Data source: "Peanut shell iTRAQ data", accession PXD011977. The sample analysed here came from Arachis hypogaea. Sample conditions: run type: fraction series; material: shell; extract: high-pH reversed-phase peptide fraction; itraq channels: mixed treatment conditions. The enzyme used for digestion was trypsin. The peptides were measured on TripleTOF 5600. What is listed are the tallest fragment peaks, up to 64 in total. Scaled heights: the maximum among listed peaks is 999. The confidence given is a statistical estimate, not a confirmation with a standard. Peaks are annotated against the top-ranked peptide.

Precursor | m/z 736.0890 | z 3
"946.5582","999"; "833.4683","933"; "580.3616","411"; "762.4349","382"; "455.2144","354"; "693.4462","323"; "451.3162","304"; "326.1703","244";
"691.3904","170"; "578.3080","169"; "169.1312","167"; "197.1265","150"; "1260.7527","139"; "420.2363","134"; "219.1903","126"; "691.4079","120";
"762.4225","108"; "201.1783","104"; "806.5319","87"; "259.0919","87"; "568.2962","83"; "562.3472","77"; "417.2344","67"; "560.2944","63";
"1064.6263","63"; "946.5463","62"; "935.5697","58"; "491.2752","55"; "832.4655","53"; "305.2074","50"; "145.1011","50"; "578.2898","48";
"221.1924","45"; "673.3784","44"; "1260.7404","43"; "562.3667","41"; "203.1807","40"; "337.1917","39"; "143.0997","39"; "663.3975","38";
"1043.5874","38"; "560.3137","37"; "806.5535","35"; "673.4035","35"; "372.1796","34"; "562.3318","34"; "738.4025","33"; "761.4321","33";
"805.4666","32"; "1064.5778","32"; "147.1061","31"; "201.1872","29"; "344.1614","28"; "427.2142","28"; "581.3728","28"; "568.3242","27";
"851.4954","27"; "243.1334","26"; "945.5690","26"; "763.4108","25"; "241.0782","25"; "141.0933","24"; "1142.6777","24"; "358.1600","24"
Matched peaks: [(451.3162, "y1 +K[iTRAQ8plex]"), (580.3616, "y2 +E"), (693.4462, "y3 +I"), (806.5319, "y4 +L"), (935.5697, "y5 +E"), (1064.6263, "y6 +E"), (1260.7404, "y8 +PV"), (420.2363, "b1 +[iTRAQ8plex]-D"), (491.2752, "b2 +A"), (578.3080, "b3 +S"), (691.3904, "b4 +I"), (762.4349, "b5 +A"), (833.4683, "b6 +A"), (946.5463, "b7 +L"), (1043.5874, "b8 +P"), (1142.6777, "b9 +V"), (562.3472, "y2-H2O"), (560.2944, "b3-H2O"), (673.3784, "b4-H2O"), (663.3975, "a4"), (805.4666, "a6"), (197.1265, "internal PV"), (243.1334, "internal EL"), (259.0919, "internal EE"), (326.1703, "internal PVE"), (358.1600, "internal VEE"), (372.1796, "internal EEL"), (455.2144, "internal PVEE"), (568.2962, "internal PVEEL")]
Putative IDs:
1) [iTRAQ8plex]-DASIAALPVEELIEK[iTRAQ8plex] (prob. 0.99)
PTMs: an iTRAQ 8-plex tag on the N-terminus and an iTRAQ 8-plex tag on K15
Precursor mass error: -12.0 ppm
Bond coverage: 14 of 14
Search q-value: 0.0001